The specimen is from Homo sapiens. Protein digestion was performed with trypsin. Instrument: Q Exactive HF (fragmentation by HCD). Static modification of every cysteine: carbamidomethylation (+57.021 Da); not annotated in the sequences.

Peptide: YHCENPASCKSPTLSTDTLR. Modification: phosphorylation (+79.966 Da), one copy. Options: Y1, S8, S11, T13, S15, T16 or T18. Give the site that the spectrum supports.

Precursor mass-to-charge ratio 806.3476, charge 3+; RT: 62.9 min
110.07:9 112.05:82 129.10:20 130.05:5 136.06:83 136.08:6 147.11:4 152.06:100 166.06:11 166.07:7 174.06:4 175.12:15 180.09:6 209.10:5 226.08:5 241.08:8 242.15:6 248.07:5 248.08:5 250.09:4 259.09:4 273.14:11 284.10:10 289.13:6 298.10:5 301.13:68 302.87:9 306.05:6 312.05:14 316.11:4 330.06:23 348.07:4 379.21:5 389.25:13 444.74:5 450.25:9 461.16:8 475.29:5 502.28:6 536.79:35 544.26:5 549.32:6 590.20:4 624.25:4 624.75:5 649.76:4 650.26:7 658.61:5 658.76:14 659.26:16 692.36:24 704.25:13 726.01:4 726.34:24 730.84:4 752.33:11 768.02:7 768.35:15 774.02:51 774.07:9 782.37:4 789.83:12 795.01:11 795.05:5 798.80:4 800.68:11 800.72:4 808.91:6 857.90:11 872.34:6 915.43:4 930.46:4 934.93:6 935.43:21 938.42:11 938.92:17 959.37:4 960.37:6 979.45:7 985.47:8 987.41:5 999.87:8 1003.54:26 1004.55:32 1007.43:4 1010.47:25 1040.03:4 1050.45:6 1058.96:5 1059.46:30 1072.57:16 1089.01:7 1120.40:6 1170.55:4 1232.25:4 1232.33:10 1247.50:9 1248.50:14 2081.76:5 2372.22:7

It sits on S11: YHCENPASCKS(+79.97)PTLSTDTLR. A fit to y9^2 at 502.28 and y9 at 1003.54 is obtained with S11 and not with T13. The fragment evidence, b10^2 at 624.25, y10 at 1170.55 and b10 at 1247.50, agrees with S11 but not with S8. What is seen for y9^2 at 502.28, y6 at 692.36 and y9 at 1003.54 fits S11 and does not fit S15.

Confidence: almost certain, 99%
Explained peaks:
| m/z | ion |
|---|---|
| 175.12 | y1 |
| 389.25 | y3 |
| 692.36 | y6 |
| 1003.54 | y9 |
| 502.28 | y9^2 |
| 1170.55 | y10 |
| 1058.96 | y18^2 |
| 301.13 | b2 |
| 461.16 | b3 |
| 590.20 | b4 |
| 704.25 | b5 |
| 872.34 | b7 |
| 959.37 | b8 |
| 1247.50 | b10 |
| 624.25 | b10^2 |
| 444.74 | y8-H2O^2 |
| 1072.57 | y10-H3PO4 |
| 536.79 | y10-H3PO4^2 |
| 1050.45 | y18-NH3^2 |
| 658.76 | b11-H3PO4^2 |
| 273.14 | a2 |
| 800.68 | precursor-NH3^3 |
| 544.26 | internal PASCK |
| 110.07 | immonium H |
| 136.08 | immonium Y |
| 624.75 | b10^2 isotope |
| 659.26 | b11-H3PO4^2 isotope |
| 1004.55 | y9 isotope |